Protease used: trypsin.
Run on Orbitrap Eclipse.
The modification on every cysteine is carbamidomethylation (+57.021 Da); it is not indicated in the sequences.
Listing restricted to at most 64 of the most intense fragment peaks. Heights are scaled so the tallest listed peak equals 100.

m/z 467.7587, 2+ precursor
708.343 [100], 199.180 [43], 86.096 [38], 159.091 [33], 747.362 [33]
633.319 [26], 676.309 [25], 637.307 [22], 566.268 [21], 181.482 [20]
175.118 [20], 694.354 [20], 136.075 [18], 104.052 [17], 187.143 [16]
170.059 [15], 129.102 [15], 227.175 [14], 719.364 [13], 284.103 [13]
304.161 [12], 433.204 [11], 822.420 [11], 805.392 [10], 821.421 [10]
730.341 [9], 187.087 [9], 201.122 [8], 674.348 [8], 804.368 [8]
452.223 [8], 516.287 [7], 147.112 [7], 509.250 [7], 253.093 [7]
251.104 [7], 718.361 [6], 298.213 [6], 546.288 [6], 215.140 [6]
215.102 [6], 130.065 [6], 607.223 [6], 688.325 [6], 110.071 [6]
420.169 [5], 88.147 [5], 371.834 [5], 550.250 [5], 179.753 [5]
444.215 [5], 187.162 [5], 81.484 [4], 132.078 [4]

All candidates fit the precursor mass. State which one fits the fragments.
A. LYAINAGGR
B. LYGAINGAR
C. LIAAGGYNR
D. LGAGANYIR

Option: C; peptide: LIAAGGYNR.

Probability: 99%
What each peak is:
  86.096 Imm-L/I
  136.075 Imm-Y
  175.118 y1
  199.180 a2
  227.175 b2
  298.213 b3
  452.223 y3
  509.250 y4
  566.268 y5
  637.307 y6
  708.343 y7
  821.421 y8
Apparently also in the isolation window: WNSIEER [z=2] - y2 304.161, y3 433.204, y4 546.288, y5 633.319, y6 747.362